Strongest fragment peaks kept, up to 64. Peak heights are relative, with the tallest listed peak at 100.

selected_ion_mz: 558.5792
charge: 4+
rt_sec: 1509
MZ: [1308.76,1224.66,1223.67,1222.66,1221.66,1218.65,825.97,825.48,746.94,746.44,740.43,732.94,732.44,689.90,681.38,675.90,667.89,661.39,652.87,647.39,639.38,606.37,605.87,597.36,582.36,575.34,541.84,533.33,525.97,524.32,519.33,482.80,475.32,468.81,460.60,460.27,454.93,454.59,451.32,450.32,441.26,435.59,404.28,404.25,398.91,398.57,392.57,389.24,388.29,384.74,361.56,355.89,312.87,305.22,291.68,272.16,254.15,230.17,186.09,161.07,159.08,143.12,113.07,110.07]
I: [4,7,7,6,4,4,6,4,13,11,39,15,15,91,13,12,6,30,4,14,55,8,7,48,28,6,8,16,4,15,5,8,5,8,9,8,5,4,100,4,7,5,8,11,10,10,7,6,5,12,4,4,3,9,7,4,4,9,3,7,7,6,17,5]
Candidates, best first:
1) [TMTpro]-VAHRPVTQQGLTGMK[TMTpro] - firm
Modified residues: a TMTpro tag on the N-terminus and a TMTpro tag on K15 | Molecular formula: C85[13C]14H169N25[15N]4O26S | Bond coverage: 12 of 14 | Protein's organism: Homo sapiens | Observed mass: 2230.288 Da | Stretches of unproven order: H3-R4, P5-V6
Explained peaks:
H immonium 110.07
internal TG 159.08
internal QG 186.09
internal GLT-H2O 254.15
internal GLT 272.16
y2++ 291.68
tag ion 305.22
b7+++ 355.89
b4++ 384.74
b8+++ 398.57
b8+++ iso1 398.91
b1+ 404.28
b9+++ 441.26
y1+ 451.32
b10+++ 460.27
b10+++ iso1 460.60
b2+ 475.32
b6++ 482.80
b7-H2O++ 524.32
b7++ 533.33
y2+ 582.36
b8++ 597.36
y3+ 639.38
b9-NH3++ 652.87
b9++ 661.39
b10-NH3++ 681.38
b10++ 689.90
y4+ 740.43
b11++ 746.44
b11++ iso1 746.94
b13++ 825.48
b13++ iso1 825.97

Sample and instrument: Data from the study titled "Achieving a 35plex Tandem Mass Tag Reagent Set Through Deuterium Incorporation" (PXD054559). The sample derives from Homo sapiens. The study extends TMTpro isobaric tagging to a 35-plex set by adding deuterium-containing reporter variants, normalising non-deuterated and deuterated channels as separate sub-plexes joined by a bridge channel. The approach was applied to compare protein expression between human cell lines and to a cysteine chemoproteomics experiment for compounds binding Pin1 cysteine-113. The proteins had been digested by trypsin. Spectra were acquired by HCD fragmentation.